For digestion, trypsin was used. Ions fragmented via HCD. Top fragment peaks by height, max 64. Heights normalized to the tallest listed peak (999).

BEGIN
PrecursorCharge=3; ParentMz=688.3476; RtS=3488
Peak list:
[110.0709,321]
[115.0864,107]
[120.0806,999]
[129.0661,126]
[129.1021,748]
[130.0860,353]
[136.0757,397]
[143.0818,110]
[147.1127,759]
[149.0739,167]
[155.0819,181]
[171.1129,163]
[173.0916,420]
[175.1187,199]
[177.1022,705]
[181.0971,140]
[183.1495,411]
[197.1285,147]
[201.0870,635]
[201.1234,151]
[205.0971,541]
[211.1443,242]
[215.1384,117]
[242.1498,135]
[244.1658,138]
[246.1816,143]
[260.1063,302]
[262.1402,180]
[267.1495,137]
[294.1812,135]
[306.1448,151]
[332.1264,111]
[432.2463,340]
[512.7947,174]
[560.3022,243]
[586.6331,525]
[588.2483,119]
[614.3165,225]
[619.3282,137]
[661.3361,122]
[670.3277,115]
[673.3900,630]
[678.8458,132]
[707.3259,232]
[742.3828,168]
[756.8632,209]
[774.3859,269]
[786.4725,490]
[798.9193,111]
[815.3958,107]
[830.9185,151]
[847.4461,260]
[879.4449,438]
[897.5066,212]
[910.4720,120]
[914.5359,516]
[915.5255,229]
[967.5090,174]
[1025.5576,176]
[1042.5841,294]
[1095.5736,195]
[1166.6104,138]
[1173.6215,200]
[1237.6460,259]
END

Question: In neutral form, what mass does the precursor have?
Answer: 2062.021 Da, from (m/z − 1.00728) × 3.

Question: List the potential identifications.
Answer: GFTPLYM(+15.99)AAQENHLEVVK (0.99)

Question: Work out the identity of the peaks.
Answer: 110.0709 = imm H; 120.0806 = imm F; 129.1021 = y1-H2O+; 130.0860 = y1-NH3+; 136.0757 = imm Y; 147.1127 = y1+; 177.1022 = a2+; 205.0971 = b2+; 246.1816 = y2+; 306.1448 = b3+; 586.6331 = y15+++; 619.3282 = y11++; 661.3361 = b6-H2O+; 742.3828 = y13-CH4SO++; 774.3859 = y13++; 798.9193 = y14-CH4SO++; 830.9185 = y14++; 847.4461 = y15-CH4SO++; 879.4449 = y15++; 967.5090 = y8+; 1095.5736 = y9+; 1166.6104 = y10+; 1237.6460 = y11+
Probable second peptide in the scan: AEMQQILQGLDK (2+), giving 201.0870 = b2+; 262.1402 = y2+; 332.1264 = b3+; 432.2463 = y4+; 560.3022 = y5+; 673.3900 = y6+; 786.4725 = y7+; 1042.5841 = y9+; 1173.6215 = y10+